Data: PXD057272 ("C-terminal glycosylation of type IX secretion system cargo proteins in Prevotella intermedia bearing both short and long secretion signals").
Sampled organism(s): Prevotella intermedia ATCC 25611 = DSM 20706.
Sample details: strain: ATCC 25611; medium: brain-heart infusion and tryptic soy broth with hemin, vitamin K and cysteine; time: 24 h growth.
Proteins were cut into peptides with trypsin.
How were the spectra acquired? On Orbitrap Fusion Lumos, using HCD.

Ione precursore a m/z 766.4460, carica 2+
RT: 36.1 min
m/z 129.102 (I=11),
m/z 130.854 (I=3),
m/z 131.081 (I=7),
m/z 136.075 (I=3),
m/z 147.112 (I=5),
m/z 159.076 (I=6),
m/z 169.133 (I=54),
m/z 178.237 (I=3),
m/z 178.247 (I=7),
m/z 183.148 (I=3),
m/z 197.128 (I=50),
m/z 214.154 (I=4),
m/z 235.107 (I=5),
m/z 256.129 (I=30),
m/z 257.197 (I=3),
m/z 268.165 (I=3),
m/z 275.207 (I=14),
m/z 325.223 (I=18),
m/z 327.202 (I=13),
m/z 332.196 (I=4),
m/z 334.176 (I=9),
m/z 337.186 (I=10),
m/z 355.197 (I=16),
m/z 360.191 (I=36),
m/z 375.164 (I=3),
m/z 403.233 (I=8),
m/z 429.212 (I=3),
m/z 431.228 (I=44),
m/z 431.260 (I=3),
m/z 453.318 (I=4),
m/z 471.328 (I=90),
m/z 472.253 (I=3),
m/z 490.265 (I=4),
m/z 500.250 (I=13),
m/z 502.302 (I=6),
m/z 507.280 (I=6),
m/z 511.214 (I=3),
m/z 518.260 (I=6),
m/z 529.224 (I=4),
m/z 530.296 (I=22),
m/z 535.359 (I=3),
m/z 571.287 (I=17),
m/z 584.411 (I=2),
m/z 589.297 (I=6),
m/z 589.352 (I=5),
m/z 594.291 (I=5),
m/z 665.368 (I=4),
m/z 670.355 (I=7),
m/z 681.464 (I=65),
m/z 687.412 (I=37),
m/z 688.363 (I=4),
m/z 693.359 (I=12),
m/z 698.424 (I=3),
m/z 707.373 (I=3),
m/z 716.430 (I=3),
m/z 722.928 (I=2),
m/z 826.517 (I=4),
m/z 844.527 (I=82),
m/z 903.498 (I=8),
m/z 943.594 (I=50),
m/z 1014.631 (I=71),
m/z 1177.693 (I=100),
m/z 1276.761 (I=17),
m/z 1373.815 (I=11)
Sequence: SAPVYAVYPIPVKK 0.99
PTMs: none
Bond coverage: 12 of 13
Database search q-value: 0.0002
Precursor neutral mass: 1530.877 Da
Order not shown by the fragments: P11-V12
Ion assignments: y1 at 147.112; y2 at 275.207; y4 at 471.328; y5 at 584.411; y6 at 681.464; y7 at 844.527; y8 at 943.594; y9 at 1014.631; y10 at 1177.693; y10++ at 589.352; y11 at 1276.761; y12 at 1373.815; y12++ at 687.412; y13++ at 722.928; b2 at 159.076; b3 at 256.129; b4 at 355.197; b5 at 518.260; b6 at 589.297; b7 at 688.363; y1-H2O at 129.102; y2-H2O at 257.197; y4-H2O at 453.318; b4-H2O at 337.186; b5-H2O at 500.250; b6-H2O at 571.287; b7-H2O at 670.355; a2 at 131.081; a4 at 327.202; a5 at 490.265; internal PV-CO at 169.133; internal PV at 197.128; internal YA at 235.107; internal APV at 268.165; internal PVK at 325.223; internal VYA at 334.176; internal PVY at 360.191; internal APVY at 431.228; internal PVYAV at 530.296; internal PIPVK at 535.359; internal PVYAVY at 693.359; Y immonium at 136.075